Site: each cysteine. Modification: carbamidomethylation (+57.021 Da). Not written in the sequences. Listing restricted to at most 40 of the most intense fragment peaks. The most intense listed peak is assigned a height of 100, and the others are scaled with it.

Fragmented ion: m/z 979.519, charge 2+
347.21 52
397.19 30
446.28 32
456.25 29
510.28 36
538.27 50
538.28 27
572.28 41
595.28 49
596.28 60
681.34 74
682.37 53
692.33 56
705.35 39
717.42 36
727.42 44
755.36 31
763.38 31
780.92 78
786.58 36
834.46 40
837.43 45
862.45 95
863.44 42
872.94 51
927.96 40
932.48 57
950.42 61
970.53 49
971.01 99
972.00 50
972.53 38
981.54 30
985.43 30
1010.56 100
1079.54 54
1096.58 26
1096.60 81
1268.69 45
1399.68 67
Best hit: LTADHGPAVSGAHNAIVTAR (confidence 90%)
Formula: C83H136N28O27
Monoisotopic mass: 1957.0130 Da
Explained intensity: 40%
Cleavages seen: 8 of 19
Protein match: ATP citrate synthase (NEF87_000072, A0ABY6HJT3)
Species: Candidatus Lokiarchaeum
Observed mass: 1957.023 Da
Stretches of unproven order: L1-H5, S10-A15, T18-R20
Explained peaks: 971.01 [precursor-NH3++]; 862.45 [b9]; 1399.68 [b15]; 692.33 [b7]; 682.37 [y14++]; 347.21 [y3]; 538.27 [b5]; 595.28 [b6]; 970.53 [precursor-H2O++]; 727.42 [y7-NH3]; 863.44 [y18-H2O++]; 834.46 [a9]; 446.28 [y4]; 763.38 [b8]; 1096.58 [y11]

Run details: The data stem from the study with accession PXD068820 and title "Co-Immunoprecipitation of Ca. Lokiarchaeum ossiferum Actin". The sample originates from Candidatus Lokiarchaeum ossiferum. Mild formaldehyde crosslinking, detergent lysis, anti-Lokiactin or IgG magnetic-bead IP; on-bead LysC/trypsin digestion, C18 StageTips; nanoLC (Aurora C18, 60 min gradient) on timsTOF HT in DDA-PASEF mode; FragPipe label-free quantification. Sample details: material: formaldehyde-crosslinked cell lysate; treatment: IgG beads (control); extract: immunoprecipitation, on-bead digest. The enzyme used for digestion was trypsin. Instrument: timsTOF HT.